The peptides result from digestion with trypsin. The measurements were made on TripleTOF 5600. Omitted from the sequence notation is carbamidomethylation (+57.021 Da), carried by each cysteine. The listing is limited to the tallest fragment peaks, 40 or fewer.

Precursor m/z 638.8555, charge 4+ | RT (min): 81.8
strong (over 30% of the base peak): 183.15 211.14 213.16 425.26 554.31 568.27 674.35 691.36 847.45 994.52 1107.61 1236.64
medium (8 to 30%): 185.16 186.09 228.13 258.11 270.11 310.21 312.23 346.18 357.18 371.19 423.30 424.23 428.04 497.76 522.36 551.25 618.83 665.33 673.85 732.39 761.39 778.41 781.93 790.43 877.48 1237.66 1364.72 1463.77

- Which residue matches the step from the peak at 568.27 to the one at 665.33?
  Gap of 97.06 observed, consistent with residue mass 97.05 for proline (P).

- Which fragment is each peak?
  y3 +HIR	425.26
y4 +E	554.31
y5 +H	691.36
y5++	346.18
y6 +V	790.43
y7 +G	847.45
y7++	424.23
y8 +F	994.52
y8++	497.76
y9 +I	1107.61
y10 +E	1236.64
y10++	618.83
y11 +Q	1364.72
y12 +V	1463.77
y12++	732.39
y13++ +V	781.93
b2 +NA	186.09
b6	568.27
b7 +P	665.33
b8 +I	778.41
b9 +V	877.48
y11-H2O++	673.85
b6-NH3	551.25
b8-NH3	761.39
int(PL-CO)	183.15
int(IV-CO)	185.16
int(PL)	211.14
int(IV)	213.16
int(VQ)	228.13
int(QE)	258.11
int(DGP)	270.11
int(PIV)	310.21
int(VIV)	312.23
int(VQE)	357.18
int(QEI)	371.19
int(LPIV)	423.30
int(PIVIV)	522.36

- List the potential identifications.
  * NADGPLPIVIVVQEIFGVHEHIR (prob. 0.99)

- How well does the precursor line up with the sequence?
  Using the theoretical m/z of 638.8550, one obtains an error of +0.7 ppm.

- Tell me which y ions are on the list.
  y3, y4, y5, y6, y7, y8, y9, y10, y11, y12 and y13.